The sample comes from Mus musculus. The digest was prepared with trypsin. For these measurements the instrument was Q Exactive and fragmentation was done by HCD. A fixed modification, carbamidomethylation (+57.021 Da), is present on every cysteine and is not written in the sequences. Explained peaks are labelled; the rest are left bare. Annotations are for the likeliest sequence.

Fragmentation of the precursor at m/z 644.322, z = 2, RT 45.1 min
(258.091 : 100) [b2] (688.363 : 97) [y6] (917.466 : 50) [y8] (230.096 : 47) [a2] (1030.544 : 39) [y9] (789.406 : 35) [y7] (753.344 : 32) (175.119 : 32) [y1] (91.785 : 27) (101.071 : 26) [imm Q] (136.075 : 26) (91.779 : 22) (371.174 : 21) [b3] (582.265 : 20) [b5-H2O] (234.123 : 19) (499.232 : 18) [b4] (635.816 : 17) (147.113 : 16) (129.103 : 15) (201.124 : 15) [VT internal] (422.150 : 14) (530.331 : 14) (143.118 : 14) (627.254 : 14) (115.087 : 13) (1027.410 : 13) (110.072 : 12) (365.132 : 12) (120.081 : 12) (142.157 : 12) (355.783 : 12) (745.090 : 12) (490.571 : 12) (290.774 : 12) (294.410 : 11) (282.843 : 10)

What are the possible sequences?
1. PCLQTPVTSER, secure

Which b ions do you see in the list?
b2, b3 and b4.

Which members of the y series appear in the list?
y1, y6, y7, y8 and y9.